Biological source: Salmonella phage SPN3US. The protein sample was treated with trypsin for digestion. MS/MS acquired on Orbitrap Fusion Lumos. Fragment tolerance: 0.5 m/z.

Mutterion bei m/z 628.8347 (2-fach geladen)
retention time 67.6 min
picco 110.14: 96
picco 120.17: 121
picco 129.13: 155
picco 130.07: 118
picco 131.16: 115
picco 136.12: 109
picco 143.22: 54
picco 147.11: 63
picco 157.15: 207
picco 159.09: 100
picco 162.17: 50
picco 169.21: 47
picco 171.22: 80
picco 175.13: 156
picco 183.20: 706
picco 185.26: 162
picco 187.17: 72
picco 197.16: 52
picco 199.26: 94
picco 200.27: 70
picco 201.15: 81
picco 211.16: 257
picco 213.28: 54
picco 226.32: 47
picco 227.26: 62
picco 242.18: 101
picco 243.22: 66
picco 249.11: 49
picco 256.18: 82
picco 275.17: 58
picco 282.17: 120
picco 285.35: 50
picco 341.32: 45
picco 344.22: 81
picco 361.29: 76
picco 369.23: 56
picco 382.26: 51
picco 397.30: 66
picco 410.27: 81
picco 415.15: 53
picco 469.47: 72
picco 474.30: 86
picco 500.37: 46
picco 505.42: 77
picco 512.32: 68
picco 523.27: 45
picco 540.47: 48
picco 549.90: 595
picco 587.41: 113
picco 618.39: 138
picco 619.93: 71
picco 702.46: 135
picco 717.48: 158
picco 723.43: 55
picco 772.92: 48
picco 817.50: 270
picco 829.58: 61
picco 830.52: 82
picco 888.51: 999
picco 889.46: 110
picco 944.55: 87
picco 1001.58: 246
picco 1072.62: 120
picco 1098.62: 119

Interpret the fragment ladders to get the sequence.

The 2+ precursor ion, m/z 628.8347, has neutral mass 1255.655 Da.

Series: y; read from: C-terminus; start: water plus a proton (19.018):
y1 175.13: +156.11 = R
y2 361.29: +186.16 = W
y3 474.30: +113.01 = L/I
y4 587.41: +113.11 = L/I
y5 702.46: +115.05 = D
y6 817.50: +115.04 = D
y7 888.51: +71.01 = A
y8 1001.58: +113.07 = L/I
y9 1098.62: +97.04 = P
How far from the last y ion to MH+? 158.04 = possibly A + S, or G + T (order not shown)

With a proton (1.007) as the starting point, the b ladder from the N-terminus reads:
b 256.18: +255.17 = possibly R + V (order not shown)
b 369.23: +113.05 = L/I

Together the steps give [158.04]PLADDLLWR, with each open stretch written as its mass. L stands for leucine or isoleucine, which have the same mass.

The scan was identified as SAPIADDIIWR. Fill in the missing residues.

158.04 Da is SA, whose residues add up to 158.069.
Its calculated mass is 1255.656 Da, and the precursor gives 1255.655.

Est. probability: 0.99
Marked peaks: [(175.13, "y1"), (361.29, "y2"), (474.30, "y3"), (587.41, "y4"), (702.46, "y5"), (817.50, "y6"), (888.51, "y7"), (1001.58, "y8"), (1098.62, "y9"), (549.90, "y9 2+"), (256.18, "b3"), (369.23, "b4"), (157.15, "y1-H2O"), (344.22, "y2-NH3"), (341.32, "a4"), (619.93, "precursor-H2O 2+"), (889.46, "y7 13C")]